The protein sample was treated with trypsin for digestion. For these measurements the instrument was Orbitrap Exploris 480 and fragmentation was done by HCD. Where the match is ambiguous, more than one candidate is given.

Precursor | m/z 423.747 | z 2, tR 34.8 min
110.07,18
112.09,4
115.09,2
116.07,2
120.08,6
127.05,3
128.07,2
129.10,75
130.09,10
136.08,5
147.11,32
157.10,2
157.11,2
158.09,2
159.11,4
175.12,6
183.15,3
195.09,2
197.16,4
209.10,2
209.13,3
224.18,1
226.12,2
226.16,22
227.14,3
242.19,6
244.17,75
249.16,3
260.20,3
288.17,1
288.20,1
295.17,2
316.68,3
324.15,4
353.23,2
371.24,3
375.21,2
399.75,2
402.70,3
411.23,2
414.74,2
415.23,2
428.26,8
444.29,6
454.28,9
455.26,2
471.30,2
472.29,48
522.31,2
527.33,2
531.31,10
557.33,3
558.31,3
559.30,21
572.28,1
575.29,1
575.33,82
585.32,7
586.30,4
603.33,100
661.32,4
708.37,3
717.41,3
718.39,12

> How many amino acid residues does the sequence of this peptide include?
7 residues in total.

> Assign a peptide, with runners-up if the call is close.
RLTTMPK 98%

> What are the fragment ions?
112.09 is immonium R-NH3, 129.10 is y_1-H2O, 130.09 is y_1-NH3, 147.11 is y_1, 226.16 is y_2-H2O, 227.14 is y_2-NH3, 244.17 is y_2, 353.23 is b_3-H2O, 371.24 is b_3, 375.21 is y_3, 414.74 is p-H2O^2, 415.23 is p-NH3^2, 444.29 is a_4, 454.28 is b_4-H2O, 455.26 is b_4-NH3, 472.29 is b_4, 575.33 is a_5, 585.32 is b_5-H2O, 586.30 is b_5-NH3, 603.33 is b_5

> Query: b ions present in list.
b3, b4 and b5.

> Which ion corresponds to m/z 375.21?
m/z 375.21 is labelled y_3, which refers to the last 3 residues (MPK), charge 1+.